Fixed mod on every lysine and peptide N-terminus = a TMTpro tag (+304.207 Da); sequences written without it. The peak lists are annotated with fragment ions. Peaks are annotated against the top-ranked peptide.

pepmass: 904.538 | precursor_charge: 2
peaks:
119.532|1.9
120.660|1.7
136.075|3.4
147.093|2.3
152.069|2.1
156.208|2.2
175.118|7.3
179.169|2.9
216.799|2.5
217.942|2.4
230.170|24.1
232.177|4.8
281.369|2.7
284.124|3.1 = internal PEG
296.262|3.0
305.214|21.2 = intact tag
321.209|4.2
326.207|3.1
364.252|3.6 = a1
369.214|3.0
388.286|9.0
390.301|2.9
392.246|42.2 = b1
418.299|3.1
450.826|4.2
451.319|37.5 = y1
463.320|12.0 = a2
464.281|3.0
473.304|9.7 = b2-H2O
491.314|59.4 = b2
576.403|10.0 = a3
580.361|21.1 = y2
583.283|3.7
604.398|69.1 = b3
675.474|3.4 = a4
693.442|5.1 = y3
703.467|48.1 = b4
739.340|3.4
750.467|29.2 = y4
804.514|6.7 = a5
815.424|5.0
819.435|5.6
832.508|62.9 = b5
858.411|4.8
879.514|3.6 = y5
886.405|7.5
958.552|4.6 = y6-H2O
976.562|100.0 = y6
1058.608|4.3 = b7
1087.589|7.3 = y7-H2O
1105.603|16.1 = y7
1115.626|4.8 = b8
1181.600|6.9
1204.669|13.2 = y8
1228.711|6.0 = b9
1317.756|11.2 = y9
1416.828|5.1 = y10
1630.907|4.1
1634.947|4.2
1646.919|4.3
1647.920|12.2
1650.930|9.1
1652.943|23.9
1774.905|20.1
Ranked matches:
* SVIVEPEGIEK (confident, 99%)
Modified residues: only the fixed ones | Formula: C69[13C]14H140N14[15N]4O25 | Calculated monoisotopic mass: 1807.0588 Da | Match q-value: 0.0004 | Source protein: Pregnancy zone protein (Pzp, Q61838) | Position in protein: 914-924 | Observed mass: 1807.061 Da

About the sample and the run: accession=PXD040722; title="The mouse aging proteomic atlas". The biological source of the sample is Mus musculus. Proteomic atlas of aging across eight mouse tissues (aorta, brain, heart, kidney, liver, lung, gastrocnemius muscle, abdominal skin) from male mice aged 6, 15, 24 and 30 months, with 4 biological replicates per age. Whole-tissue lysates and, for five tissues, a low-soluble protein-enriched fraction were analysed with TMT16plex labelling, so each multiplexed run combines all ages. Sample details: strain: C57BL/6J; genotype: wild type; mixed in run: ages 6, 15, 24 and 30 months. Proteins were proteolysed with trypsin. The measurements were made on Orbitrap Fusion Lumos.